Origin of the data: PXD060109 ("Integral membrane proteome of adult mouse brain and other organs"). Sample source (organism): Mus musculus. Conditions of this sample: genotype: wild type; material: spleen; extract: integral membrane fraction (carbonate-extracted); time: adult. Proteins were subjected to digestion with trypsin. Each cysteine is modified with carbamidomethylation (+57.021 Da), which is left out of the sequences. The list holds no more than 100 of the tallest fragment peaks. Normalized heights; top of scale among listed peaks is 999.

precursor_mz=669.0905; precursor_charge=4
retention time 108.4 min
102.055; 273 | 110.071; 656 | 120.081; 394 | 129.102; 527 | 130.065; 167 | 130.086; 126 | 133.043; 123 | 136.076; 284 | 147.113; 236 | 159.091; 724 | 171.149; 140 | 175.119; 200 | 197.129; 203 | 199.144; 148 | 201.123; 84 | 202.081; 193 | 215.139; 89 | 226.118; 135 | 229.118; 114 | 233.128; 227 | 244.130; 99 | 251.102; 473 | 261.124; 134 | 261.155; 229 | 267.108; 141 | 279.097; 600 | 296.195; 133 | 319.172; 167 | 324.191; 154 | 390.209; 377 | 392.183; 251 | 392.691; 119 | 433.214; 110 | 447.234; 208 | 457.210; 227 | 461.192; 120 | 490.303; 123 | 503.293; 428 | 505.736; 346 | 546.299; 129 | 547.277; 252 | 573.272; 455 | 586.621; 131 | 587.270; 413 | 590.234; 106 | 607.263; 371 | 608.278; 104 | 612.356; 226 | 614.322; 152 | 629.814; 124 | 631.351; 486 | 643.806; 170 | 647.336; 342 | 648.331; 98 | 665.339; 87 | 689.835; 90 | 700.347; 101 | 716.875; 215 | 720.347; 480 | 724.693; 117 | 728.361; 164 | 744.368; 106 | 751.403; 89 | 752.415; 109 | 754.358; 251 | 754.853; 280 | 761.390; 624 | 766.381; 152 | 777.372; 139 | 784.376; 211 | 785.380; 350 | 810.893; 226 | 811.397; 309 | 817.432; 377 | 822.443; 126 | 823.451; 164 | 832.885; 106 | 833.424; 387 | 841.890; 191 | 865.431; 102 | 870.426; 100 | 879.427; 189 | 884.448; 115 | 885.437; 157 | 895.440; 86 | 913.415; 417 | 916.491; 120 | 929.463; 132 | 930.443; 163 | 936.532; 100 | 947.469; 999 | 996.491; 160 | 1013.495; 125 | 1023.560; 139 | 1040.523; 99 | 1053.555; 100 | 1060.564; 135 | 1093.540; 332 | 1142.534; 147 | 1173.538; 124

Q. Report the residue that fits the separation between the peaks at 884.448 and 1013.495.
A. Measured gap 129.047 versus residue mass 129.043: a match to glutamate (E).

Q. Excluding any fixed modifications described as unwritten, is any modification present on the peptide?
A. No, none to report.

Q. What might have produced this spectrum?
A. ELRDVDGVEEVHELHVWQLAGSR (99%)

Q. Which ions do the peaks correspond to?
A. 102.055 a1 | 110.071 Imm-H | 159.091 Imm-W | 175.119 y1 | 215.139 a2 | 319.172 y3 | 390.209 y4 | 503.293 y5 | 586.621 b15 3+ | 614.322 y6-NH3 | 631.351 y6 | 689.835 b12 2+ | 716.875 y12 2+ | 728.361 b6 | 754.358 b13 2+ | 754.853 b13 2+ 13C | 785.380 b7 | 810.893 b14 2+ | 811.397 b14 2+ 13C | 817.432 y7 | 870.426 b15-H2O 2+ | 879.427 b15 2+ | 884.448 b8 | 916.491 y8 | 1013.495 b9 | 1053.555 y9 | 1142.534 b10
Probably co-isolated: DYIWNTLNSGR/2 at m/z 669.83, with 279.097 b2 | 392.183 b3 | 433.214 y4 | 546.299 y5 | 761.390 y7 | 947.469 y8